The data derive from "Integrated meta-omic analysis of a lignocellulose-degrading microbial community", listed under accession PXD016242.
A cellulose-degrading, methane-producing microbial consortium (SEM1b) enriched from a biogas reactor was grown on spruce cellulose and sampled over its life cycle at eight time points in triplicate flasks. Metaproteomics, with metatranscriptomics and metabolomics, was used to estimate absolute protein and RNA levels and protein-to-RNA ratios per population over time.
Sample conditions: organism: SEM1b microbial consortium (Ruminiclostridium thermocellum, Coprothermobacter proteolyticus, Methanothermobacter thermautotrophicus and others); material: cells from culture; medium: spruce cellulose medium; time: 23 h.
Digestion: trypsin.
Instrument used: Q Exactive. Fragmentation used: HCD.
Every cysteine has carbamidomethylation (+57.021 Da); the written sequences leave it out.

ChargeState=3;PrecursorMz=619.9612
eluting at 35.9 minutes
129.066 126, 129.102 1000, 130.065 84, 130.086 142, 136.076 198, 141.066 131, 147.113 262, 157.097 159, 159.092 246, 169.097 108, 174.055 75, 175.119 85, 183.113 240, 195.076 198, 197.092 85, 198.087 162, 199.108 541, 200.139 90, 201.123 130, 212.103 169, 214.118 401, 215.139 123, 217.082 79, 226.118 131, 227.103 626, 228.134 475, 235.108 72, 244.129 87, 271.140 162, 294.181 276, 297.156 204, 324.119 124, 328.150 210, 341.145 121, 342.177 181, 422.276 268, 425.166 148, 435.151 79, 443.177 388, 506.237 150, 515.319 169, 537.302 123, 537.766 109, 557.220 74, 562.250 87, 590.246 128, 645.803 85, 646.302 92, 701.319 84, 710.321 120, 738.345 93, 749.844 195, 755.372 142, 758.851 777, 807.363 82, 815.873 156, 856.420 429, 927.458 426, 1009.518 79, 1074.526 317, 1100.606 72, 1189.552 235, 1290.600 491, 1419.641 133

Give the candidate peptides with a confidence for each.
AGVNPETDFATW[Dioxidation]DKFK
How sure: very likely, 90%
Other contenders: none

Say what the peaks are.
129.066 [b2] | 129.102 [y1-H2O] | 130.086 [y1-NH3] | 147.113 [y1] | 157.097 [int(GV)] | 159.092 [imm W] | 199.108 [int(PE-CO)] | 200.139 [a3] | 212.103 [int(NP)] | 214.118 [int(VN)] | 217.082 [int(TD)] | 227.103 [int(PE)] | 228.134 [b3] | 244.129 [int(DK)] | 271.140 [int(GVN)] | 294.181 [y2] | 328.150 [int(PET)] | 341.145 [int(NPE)] | 342.177 [b4] | 422.276 [y3] | 435.151 [int(TW[Dioxidation]D)] | 443.177 [int(PETD)] | 537.302 [y4] | 537.766 [y8++] | 590.246 [int(PETDF)] | 645.803 [y10++] | 646.302 [y10++ isotope] | 701.319 [y11-H2O++] | 710.321 [y11++] | 738.345 [y5-NH3] | 749.844 [y12-H2O++] | 755.372 [y5] | 758.851 [y12++] | 807.363 [y13-NH3++] | 815.873 [y13++] | 856.420 [y6] | 927.458 [y7] | 1074.526 [y8] | 1189.552 [y9] | 1290.600 [y10] | 1419.641 [y11]

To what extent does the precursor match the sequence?
The error is +2.0 ppm relative to the theoretical m/z of 619.9600.